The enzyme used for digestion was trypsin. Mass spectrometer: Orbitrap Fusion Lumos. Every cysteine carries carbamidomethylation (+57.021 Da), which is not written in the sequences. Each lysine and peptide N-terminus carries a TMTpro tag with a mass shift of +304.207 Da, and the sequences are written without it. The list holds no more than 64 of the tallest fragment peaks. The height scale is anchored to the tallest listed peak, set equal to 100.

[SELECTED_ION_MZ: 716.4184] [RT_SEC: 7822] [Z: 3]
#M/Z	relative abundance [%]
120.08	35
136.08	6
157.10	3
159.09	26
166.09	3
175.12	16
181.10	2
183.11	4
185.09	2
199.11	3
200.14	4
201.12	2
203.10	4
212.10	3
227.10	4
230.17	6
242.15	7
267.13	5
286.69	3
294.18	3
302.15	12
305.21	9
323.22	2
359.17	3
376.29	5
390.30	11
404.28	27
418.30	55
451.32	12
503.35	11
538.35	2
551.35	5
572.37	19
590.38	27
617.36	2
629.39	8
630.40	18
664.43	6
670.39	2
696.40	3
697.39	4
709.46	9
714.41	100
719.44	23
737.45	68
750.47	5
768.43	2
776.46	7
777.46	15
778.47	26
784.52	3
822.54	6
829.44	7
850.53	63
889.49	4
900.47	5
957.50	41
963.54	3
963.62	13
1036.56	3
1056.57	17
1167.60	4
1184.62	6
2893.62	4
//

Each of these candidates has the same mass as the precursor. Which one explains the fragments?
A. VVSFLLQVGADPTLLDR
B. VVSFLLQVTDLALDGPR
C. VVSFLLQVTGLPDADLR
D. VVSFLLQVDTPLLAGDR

Answer: A
Ion matches (b and y): 14 for A, 10 for B, 10 for C and 10 for D.

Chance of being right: 0.99
Peak labels:
mz,ion
714.41,y6
737.45,b4
850.53,b5
957.50,y9
120.08,immonium F
404.28,b1
590.38,b3
719.44,b4-H2O
572.37,b3-H2O
1056.57,y10
175.12,y1
963.62,b6
503.35,b2
709.46,a4
305.21,tag ion
242.15,internal LQ
829.44,y7
822.54,a5
1184.62,y11
376.29,a1
900.47,y8
1167.60,y11-NH3
697.39,y6-NH3
199.11,internal PT
157.10,internal VG
696.40,y6-H2O
617.36,y5
181.10,internal PT-H2O